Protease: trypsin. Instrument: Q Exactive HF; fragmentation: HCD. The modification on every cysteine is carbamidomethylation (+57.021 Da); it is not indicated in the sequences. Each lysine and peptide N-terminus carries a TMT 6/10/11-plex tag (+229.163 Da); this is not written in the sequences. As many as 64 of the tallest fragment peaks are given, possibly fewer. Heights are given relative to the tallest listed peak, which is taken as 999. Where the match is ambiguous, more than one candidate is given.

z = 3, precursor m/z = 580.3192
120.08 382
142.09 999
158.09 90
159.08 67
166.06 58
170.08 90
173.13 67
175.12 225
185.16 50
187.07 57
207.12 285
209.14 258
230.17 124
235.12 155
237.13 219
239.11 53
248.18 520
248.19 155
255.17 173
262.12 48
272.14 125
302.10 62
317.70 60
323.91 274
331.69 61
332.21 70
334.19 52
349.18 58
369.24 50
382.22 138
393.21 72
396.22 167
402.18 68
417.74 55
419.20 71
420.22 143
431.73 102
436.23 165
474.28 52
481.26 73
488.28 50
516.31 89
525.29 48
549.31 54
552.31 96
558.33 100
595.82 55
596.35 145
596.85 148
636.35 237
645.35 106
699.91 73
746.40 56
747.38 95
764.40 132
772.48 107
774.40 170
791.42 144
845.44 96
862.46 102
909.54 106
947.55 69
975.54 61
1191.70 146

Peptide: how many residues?
Residues: 12.

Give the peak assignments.
175.12 is y1, 436.23 is y3, 549.31 is y4, 636.35 is y5, 764.40 is y6, 331.69 is b3^2, 791.42 is b4, 396.22 is b4^2, 862.46 is b5, 431.73 is b5^2, 975.54 is b6, 488.28 is b6^2, 552.31 is b7^2, 595.82 is b8^2, 158.09 is y1-17, 272.14 is y2-17, 419.20 is y3-17, 746.40 is y6-18, 747.38 is y6-17, 516.31 is b2-17, 645.35 is b3-17, 774.40 is b4-17, 845.44 is b5-17, 947.55 is a6, 120.08 is imm(F), 230.17 is tag ion

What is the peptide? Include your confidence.
RFEEALQSIFNR, probability 0.99

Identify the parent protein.
Unconventional myosin-Id (Myo1d, Q5SYD0), residues 771 to 782.

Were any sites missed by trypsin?
The sequence shows 1: after R1.

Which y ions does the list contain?
y1, y3, y4, y5 and y6.